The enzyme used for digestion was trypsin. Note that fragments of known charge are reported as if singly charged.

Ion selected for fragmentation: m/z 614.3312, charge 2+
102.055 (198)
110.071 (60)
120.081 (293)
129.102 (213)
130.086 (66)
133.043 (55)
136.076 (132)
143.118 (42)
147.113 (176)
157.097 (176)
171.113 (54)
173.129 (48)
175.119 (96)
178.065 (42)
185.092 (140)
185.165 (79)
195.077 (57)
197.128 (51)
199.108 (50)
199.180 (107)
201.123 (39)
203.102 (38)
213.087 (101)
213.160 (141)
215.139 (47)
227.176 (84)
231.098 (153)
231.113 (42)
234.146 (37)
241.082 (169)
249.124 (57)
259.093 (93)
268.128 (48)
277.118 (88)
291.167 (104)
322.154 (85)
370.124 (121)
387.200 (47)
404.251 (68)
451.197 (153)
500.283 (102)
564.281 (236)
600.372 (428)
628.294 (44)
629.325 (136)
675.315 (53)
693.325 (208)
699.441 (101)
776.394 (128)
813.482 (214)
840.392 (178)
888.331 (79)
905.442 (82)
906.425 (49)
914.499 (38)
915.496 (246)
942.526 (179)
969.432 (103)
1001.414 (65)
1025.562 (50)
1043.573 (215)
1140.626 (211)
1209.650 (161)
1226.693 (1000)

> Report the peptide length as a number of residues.
Its length is 12 residues.

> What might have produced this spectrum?
SPTENVPVLGSK
Confidence: very strong, 99%
Alternatives: -

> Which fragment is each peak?
| m/z | ion |
|---|---|
| 102.055 | imm(E) |
| 129.102 | y1-18 |
| 130.086 | y1-17 |
| 147.113 | y1 |
| 157.097 | a2 |
| 185.092 | b2 |
| 234.146 | y2 |
| 268.128 | b3-18 |
| 291.167 | y3 |
| 404.251 | y4 |
| 600.372 | y6 |
| 628.294 | b6 |
| 699.441 | y7 |
| 813.482 | y8 |
| 942.526 | y9 |
| 1025.562 | y10-18 |
| 1043.573 | y10 |
| 1140.626 | y11 |

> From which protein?
WD repeat and HMG-box DNA-binding protein 1 (LOC104235353, A0A1U7XCK8, Nicotiana sylvestris), residues 316 to 327 (not unique: other genes encoding it, 1).

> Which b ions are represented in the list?
b2 and b6.